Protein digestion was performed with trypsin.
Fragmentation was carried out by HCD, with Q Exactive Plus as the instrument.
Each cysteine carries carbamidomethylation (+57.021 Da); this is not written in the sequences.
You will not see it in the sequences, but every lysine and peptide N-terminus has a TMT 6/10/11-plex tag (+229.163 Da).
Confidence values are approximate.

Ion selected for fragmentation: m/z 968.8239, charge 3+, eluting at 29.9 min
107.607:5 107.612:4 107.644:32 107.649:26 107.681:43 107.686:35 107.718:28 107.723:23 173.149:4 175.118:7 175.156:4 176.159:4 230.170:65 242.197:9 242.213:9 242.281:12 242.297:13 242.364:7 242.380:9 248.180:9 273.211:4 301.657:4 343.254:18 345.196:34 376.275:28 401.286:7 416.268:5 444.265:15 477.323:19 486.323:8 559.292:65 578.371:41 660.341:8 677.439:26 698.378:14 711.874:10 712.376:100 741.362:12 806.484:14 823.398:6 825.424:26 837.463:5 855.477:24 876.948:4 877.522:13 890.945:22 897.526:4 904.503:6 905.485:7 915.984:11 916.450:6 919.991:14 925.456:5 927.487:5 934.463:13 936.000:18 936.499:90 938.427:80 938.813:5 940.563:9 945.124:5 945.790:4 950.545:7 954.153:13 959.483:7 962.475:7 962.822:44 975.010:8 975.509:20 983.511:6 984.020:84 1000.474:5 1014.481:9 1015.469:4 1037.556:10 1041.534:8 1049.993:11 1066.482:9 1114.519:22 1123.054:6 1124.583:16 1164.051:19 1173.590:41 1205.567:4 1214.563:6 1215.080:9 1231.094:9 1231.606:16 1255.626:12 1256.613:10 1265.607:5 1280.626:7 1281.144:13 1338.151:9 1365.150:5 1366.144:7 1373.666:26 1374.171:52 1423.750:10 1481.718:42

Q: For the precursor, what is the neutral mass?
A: 2903.450 Da, from (m/z − 1.00728) × 3.

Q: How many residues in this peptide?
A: 19 residues long.

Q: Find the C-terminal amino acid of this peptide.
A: Lysine, i.e. K.

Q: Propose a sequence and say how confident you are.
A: {"DVDTYDQKPEMSCAEVTTK": "99%"}

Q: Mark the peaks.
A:
- 712.376: b8^2
- 984.020: y13^2
- 938.427: b6
- 559.292: b3
- 230.170: cleaved tag
- 962.822: precursor-H2O^3
- 1481.718: y11
- 1173.590: y16^2
- 578.371: y3
- 345.196: b1
- 376.275: y1
- 825.424: b10^2
- 677.439: y4
- 890.945: b11^2
- 1114.519: b15^2
- 975.509: y13-NH3^2
- 477.323: y2
- 1164.051: b16^2
- 1124.583: y8
- 1231.606: y17^2+i
- 444.265: b2
- 806.484: y5
- 919.991: y12^2
- 934.463: b12^2
- 877.522: y6
- 1255.626: y9
- 741.362: y11^2
- 1049.993: b14^2
- 1423.750: b8
- 1037.556: y7
- 1066.482: b7
- 1231.094: y17^2
- 1014.481: b13^2
- 486.323: int(QK)
- 975.010: y13-H2O^2
- 660.341: b4
- 1041.534: y14^2
- 1280.626: y18^2
- 1123.054: y15^2
- 1214.563: b17^2
- 823.398: b5
- 416.268: a2
- 925.456: b12-H2O^2
- 1205.567: b17-H2O^2